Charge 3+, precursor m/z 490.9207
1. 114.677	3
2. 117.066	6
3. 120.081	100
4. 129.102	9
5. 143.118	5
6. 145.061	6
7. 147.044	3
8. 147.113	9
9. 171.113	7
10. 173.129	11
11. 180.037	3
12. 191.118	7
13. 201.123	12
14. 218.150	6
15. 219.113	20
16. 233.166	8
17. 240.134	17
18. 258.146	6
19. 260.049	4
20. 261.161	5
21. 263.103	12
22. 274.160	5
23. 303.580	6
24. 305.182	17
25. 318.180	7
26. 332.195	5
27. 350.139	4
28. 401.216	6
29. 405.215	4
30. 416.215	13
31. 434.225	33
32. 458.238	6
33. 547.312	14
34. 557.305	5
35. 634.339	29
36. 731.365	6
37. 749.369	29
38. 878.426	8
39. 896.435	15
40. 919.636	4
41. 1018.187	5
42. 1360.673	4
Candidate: GSIFAVFDSIESAK
Est. probability: 99%
Modified residues: none | Elemental formula: C67H103N15O22 | Monoisotopic mass: 1469.7402 Da | Observed mass: 1469.740 Da | Order taken from the database: G1-S2, A5-V6
Peak annotations:
y(1): 147.113
y(2): 218.150
y(3): 305.182
y(4): 434.225
y(5): 547.312
y(5)^2: 274.160
y(6): 634.339
y(7): 749.369
y(8): 896.435
b(2): 145.061
b(3): 258.146
b(4): 405.215
y(1)-H2O: 129.102
y(2)-NH3: 201.123
y(4)-H2O: 416.215
y(7)-H2O: 731.365
y(8)-H2O: 878.426
b(3)-H2O: 240.134
b(5)-H2O: 458.238
b(6)-H2O: 557.305
a(2): 117.066
int AV-CO: 143.118
int AV: 171.113
int FA-CO: 191.118
int FA: 219.113
int IF-CO: 233.166
int IF: 261.161
int FD: 263.103
int FAV: 318.180
int IFA: 332.195
Imm-F: 120.081

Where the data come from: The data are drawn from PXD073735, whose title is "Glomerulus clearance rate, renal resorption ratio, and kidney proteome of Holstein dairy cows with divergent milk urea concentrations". This one is from Bos taurus. Conditions of this sample: strain: German Holstein; material: kidney cortex and medulla; medium: total mixed ration, 15% crude protein. Peptides were produced with trypsin as the protease. Acquisition was done on Q Exactive HF.